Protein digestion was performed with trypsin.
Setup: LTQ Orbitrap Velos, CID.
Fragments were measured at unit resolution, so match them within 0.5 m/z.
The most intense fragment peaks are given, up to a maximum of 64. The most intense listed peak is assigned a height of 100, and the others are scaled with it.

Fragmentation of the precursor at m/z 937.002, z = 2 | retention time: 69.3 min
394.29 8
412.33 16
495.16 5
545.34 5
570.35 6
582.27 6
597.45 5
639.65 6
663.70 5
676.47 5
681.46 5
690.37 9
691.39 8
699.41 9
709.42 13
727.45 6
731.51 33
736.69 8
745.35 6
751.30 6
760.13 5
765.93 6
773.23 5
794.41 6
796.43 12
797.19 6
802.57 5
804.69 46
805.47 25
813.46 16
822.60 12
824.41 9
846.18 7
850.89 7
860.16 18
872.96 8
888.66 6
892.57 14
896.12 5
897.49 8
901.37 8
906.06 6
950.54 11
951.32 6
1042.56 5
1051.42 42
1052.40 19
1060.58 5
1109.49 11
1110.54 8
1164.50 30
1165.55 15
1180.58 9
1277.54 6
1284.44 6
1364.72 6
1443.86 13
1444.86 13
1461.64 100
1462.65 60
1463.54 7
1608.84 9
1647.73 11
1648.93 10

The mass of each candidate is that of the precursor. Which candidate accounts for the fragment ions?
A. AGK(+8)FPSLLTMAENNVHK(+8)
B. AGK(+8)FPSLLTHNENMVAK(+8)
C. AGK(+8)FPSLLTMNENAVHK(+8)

Pick B, AGK(+8)FPSLLTHNENMVAK(+8).

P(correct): 0.99
Explained peaks: 1461.64 -> y13+; 1462.65 -> y13+ isotope; 804.69 -> y14++ or b8-H2O+; 1051.42 -> y9+; 731.51 -> y13++; 1164.50 -> y10+; 1052.40 -> y9+ isotope; 860.16 -> b16++; 412.33 -> b4+; 813.46 -> y7+; 1165.55 -> y10+ isotope; 892.57 -> y16-H2O++; 1444.86 -> y13-NH3+; 709.42 -> b7+; 1443.86 -> y13-H2O+; 822.60 -> b8+; 1647.73 -> b15+; 950.54 -> y8+; 1648.93 -> b15+ isotope; 1608.84 -> y14+; 824.41 -> b15++; 699.41 -> y6+; 394.29 -> b4-H2O+; 872.96 -> y15++; 794.41 -> a8+; 1364.72 -> y12+; 1277.54 -> y11+; 570.35 -> y5+; 1042.56 -> b10-H2O+; 1060.58 -> b10+